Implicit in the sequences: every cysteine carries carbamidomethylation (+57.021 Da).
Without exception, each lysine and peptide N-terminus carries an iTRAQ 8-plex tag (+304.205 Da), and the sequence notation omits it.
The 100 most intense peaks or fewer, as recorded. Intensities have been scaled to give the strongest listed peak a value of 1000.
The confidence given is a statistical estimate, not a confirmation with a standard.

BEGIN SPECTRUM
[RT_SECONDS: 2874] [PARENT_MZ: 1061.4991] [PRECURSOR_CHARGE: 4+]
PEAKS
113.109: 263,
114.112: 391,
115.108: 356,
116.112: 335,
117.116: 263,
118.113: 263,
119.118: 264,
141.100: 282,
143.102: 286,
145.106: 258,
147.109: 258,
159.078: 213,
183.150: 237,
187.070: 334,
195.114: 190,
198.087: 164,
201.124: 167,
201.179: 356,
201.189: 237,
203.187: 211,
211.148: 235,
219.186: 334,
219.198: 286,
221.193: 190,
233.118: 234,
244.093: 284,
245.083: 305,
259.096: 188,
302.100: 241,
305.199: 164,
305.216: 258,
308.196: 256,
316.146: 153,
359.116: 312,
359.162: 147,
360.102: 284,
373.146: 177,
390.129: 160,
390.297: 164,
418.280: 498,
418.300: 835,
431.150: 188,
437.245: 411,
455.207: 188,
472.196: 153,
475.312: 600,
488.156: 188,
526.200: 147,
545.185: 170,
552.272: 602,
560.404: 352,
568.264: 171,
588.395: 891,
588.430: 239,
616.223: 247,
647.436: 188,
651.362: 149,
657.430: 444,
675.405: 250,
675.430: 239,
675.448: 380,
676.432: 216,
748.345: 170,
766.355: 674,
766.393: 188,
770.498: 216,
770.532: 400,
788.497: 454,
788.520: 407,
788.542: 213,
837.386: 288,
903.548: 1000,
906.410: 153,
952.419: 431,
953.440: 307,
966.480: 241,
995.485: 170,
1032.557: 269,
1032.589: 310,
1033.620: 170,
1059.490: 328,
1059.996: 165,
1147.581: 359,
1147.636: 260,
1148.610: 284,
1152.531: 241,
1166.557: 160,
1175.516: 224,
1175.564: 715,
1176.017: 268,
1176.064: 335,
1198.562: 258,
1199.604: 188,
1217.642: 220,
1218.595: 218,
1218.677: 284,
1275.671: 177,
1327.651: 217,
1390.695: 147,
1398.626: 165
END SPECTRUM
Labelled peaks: 113.109 (reporter ion), 114.112 (reporter ion), 115.108 (reporter ion), 116.112 (reporter ion), 117.116 (reporter ion), 118.113 (reporter ion), 119.118 (reporter ion), 233.118 (y2), 244.093 (int DAG), 302.100 (int DAD), 305.216 (cleaved tag), 308.196 (int PPL), 360.102 (int DED), 390.297 (a1), 418.300 (b1), 475.312 (b2), 552.272 (int PPLED), 560.404 (a3), 588.395 (b3), 647.436 (a4), 657.430 (b4-H2O), 675.430 (b4), 748.345 (y11-H2O++), 770.498 (b5-H2O), 788.520 (b5), 903.548 (b6), 1032.589 (b7), 1147.636 (b8), 1166.557 (y19-H2O++), 1175.564 (y19++), 1176.064 (y19++ iso1), 1218.677 (b9), 1275.671 (b10), 1327.651 (y9), 1390.695 (b11)
Proposed peptide: LGLSIDEDAGDADADMPPLEDVDADAEGSKMEEVD
Confidence: 0.90
Chemical formula: C162[13C]14H280N42[15N]2O72S2
Calculated monoisotopic mass: 4241.9453 Da
Precursor mass error: +5.2 ppm
Intensity explained: 43%
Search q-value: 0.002
Order taken from the database: A12-M16, P17-A26, E27-E33, V34-D35

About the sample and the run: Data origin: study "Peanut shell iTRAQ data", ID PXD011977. The sample comes from Arachis hypogaea. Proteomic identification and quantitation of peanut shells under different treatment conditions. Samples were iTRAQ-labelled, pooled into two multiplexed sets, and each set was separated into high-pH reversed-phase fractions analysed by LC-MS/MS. Conditions of this sample: run type: fraction series; material: shell; extract: high-pH reversed-phase peptide fraction; itraq channels: mixed treatment conditions. Digestion was done with trypsin. Mass spectrometer: TripleTOF 5600.